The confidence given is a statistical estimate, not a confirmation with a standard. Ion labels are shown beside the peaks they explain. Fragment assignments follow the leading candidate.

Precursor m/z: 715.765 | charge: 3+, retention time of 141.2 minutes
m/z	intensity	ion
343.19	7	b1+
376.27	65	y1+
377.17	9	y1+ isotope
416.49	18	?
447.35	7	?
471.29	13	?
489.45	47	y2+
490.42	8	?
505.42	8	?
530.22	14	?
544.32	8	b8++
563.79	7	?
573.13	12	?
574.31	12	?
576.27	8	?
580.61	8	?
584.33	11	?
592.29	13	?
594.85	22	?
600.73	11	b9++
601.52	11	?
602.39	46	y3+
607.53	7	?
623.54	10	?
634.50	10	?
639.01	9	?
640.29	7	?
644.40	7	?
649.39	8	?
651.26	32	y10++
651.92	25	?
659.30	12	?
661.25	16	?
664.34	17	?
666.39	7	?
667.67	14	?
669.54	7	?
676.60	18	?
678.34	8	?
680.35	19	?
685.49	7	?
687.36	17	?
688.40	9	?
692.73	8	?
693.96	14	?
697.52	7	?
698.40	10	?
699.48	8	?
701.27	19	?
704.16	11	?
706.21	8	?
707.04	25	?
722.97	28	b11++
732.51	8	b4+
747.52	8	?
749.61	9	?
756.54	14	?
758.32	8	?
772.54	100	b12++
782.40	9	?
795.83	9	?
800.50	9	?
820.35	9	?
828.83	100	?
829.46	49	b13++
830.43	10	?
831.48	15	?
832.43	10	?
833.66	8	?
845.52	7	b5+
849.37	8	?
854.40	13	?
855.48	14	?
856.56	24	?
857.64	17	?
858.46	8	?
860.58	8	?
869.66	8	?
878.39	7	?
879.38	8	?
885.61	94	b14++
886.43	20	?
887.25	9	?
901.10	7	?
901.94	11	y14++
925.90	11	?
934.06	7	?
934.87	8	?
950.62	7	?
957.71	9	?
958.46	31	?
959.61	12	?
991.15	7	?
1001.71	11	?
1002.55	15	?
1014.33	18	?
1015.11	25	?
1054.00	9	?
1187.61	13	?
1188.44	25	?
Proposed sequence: [TMT6plex]-IFQNLNGALDEVILK[TMT6plex] - 0.99
Mods: a TMT 6/10/11-plex tag on the N-terminus and a TMT 6/10/11-plex tag on K15
Molecular formula: C93[13C]8H167N21[15N]2O27
Calculated mass: 2144.2611 Da
Intensity explained: 32%
Backbone bonds with an ion: 9 of 14
Neutral mass: 2144.273 Da
Residues the ladder does not order: F2-N4, N6-A8, D10-E11

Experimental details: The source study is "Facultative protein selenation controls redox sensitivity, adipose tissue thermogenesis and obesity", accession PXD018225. Organism(s): Mus musculus. Digestion of the proteins employed trypsin. Measured on LTQ Orbitrap Velos (CID). The fragment scans are low resolution (about ±0.5 m/z).